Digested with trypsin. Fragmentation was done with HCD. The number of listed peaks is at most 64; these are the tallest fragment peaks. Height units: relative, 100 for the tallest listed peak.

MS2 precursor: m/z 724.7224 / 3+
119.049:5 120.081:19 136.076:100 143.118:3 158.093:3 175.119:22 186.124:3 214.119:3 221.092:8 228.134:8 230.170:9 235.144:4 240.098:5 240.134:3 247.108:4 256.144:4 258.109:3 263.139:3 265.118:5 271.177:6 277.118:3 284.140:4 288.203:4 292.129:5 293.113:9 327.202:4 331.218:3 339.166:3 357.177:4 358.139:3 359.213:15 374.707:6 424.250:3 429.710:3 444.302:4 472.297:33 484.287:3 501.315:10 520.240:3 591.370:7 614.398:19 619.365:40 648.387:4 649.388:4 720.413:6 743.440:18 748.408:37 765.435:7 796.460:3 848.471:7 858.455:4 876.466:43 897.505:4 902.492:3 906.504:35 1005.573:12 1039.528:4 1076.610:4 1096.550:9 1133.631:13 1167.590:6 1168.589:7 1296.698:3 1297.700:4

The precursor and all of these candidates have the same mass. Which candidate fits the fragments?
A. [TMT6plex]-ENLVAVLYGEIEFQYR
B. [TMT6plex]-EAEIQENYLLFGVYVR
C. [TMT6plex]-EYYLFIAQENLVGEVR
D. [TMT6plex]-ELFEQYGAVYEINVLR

Choice D, [TMT6plex]-ELFEQYGAVYEINVLR. b and y ions that find a matching peak: 2 for A, 2 for B, 2 for C and 18 for D.

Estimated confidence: 99%
What each peak is:
| m/z | ion |
|---|---|
| 120.081 | imm F |
| 136.076 | imm Y |
| 158.093 | y1-17 |
| 175.119 | y1 |
| 186.124 | int. NV-28 |
| 214.119 | int. NV |
| 221.092 | int. YG |
| 228.134 | int. IN |
| 230.170 | cleaved tag |
| 235.144 | int. VY-28 |
| 240.098 | int. EQ-18 |
| 258.109 | int. EQ |
| 263.139 | int. VY |
| 265.118 | int. YE-28 |
| 271.177 | y2-17 |
| 277.118 | int. FE |
| 288.203 | y2 |
| 292.129 | int. QY |
| 293.113 | int. YE |
| 327.202 | int. INV |
| 331.218 | a1 |
| 339.166 | int. EIN-18 |
| 357.177 | int. EIN |
| 359.213 | b1 |
| 444.302 | a2 |
| 472.297 | b2 |
| 484.287 | y4-17 |
| 501.315 | y4 |
| 520.240 | int. YEIN |
| 591.370 | a3 |
| 614.398 | y5 |
| 619.365 | b3 |
| 720.413 | a4 |
| 743.440 | y6 |
| 748.408 | b4 |
| 848.471 | a5 |
| 858.455 | b5-18 |
| 876.466 | b5 |
| 906.504 | y7 |
| 1005.573 | y8 |
| 1039.528 | b6 |
| 1076.610 | y9 |
| 1096.550 | b7 |
| 1133.631 | y10 |
| 1167.590 | b8 |
| 1168.589 | b8 isotope |
| 1296.698 | y11 |
| 1297.700 | y11 isotope |